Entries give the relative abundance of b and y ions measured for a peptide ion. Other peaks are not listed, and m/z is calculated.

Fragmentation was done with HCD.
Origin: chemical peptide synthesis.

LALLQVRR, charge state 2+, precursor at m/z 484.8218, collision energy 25
175.119 70 y1
185.128 41 b2
298.213 53 b3
392.761 46 y6^2+
428.280 36 y7^2+
558.347 16 y4
671.431 18 y5
794.525 100 b7

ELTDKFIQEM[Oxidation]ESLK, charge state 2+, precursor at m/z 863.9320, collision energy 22
147.113 41 y1
243.134 19 b2
260.197 11 y2
344.182 9 b3
347.229 32 y3
459.209 30 b4
476.271 10 y4
587.304 44 b5
623.307 24 y5
634.831 74 y10^2+
692.345 13 y11^2+
734.372 66 b6
742.869 88 y12^2+
752.349 29 y6
790.879 7 b13^2+
799.411 58 y13^2+
847.456 58 b7
880.408 91 y7
975.515 13 b8
993.492 64 y8
1104.557 23 b9
1140.561 100 y9
1268.656 25 y10
1380.635 8 b11
1484.730 8 y12

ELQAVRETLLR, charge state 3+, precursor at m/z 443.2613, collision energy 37
175.119 65 y1
243.134 3 b2
288.203 13 y2
394.243 28 y6^2+
401.287 14 y3
443.777 34 y7^2+
479.296 100 y8^2+
502.335 23 y4
543.325 76 y9^2+
599.867 7 y10^2+
631.377 28 y5

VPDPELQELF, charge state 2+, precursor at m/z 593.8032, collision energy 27
166.086 88 y1
279.170 15 y2
651.335 15 b6
779.393 17 b7
908.436 100 b8
1021.520 38 b9

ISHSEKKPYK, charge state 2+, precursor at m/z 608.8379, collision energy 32
147.113 20 y1
338.182 24 b3
407.229 46 y3
508.780 100 y8^2+
552.296 72 y9^2+
792.461 14 y6
810.447 31 b7
879.493 53 y7
1070.563 14 b9

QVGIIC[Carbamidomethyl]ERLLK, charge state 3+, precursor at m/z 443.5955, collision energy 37
147.113 33 y1
228.134 3 b2
260.197 7 y2
285.156 1 b3
373.281 3 y3
409.731 18 y6^2+
466.273 24 y7^2+
522.815 1 y8^2+
529.382 15 y4
551.326 5 y9^2+
591.837 1 b10^2+
658.425 27 y5
671.354 1 b6
818.455 100 y6
931.539 41 y7
1101.645 1 y9

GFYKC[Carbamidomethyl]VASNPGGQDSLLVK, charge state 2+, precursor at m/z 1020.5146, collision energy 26
147.113 4 y1
246.181 12 y2
359.265 10 y3
368.160 13 b3
496.255 3 b4
559.381 17 y5
656.286 15 b5
674.408 3 y6
755.354 31 b6
802.467 3 y7
826.392 25 b7
836.938 25 y16^2+
841.386 3 b16^2+
897.928 13 b17^2+
913.424 14 b8
916.510 3 y9
918.470 11 y17^2+
947.462 16 b18^2+
1013.563 100 y10
1027.467 51 b9
1127.605 23 y11
1214.638 29 y12
1285.675 44 y13
1384.743 18 y14
1481.648 9 b14
1544.774 23 y15

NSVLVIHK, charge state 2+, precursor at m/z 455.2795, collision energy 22
147.113 11 y1
202.082 44 b2
284.172 12 y2
301.151 42 b3
305.208 2 y5^2+
354.742 12 y6^2+
382.227 1 b7^2+
397.256 15 y3
398.258 34 y7^2+
414.235 10 b4
496.324 30 y4
513.303 6 b5
609.408 100 y5
626.387 2 b6
708.477 61 y6
763.446 7 b7
795.509 10 y7

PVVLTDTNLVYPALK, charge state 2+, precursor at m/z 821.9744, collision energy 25
147.113 11 y1
197.128 87 b2
260.197 9 y2
296.197 100 b3
331.234 4 y3
409.281 36 b4
428.287 84 y4
510.329 14 b5
591.350 45 y5
617.838 3 y11^2+
625.356 12 b6
690.419 17 y6
723.914 8 y13^2+
726.403 7 b7
803.503 5 y7
840.446 6 b8
917.545 12 y8
953.530 13 b9
1018.593 18 y9
1052.599 15 b10
1133.620 28 y10
1215.662 14 b11
1234.668 57 y11
1347.752 35 y12
1446.820 29 y13

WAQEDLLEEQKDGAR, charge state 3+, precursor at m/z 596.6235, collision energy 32
175.119 15 y1
258.124 29 b2
303.178 79 y3
337.683 4 y6^2+
386.182 12 b3
402.204 9 y7^2+
418.204 35 y4
466.725 26 y8^2+
523.267 48 y9^2+
546.299 37 y5
579.809 43 y10^2+
637.323 45 y11^2+
674.358 33 y6
701.844 59 y12^2+
743.336 4 b6
743.346 4 b12^2+
765.873 38 y13^2+
801.392 75 y14^2+
803.401 69 y7
932.443 100 y8
1045.527 51 y9
1158.611 19 y10
1273.638 20 y11
1402.681 12 y12

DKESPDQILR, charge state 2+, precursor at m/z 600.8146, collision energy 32
175.119 14 y1
244.129 34 b2
288.203 7 y2
371.216 5 y6^2+
373.172 45 b3
400.675 1 b7^2+
401.287 5 y3
414.732 2 y7^2+
460.204 18 b4
479.254 1 y8^2+
529.346 30 y4
543.301 24 y9^2+
557.257 1 b5
644.373 7 y5
672.284 3 b6
741.425 87 y6
800.342 1 b7
828.457 100 y7
913.426 1 b8
957.500 83 y8
1026.510 1 b9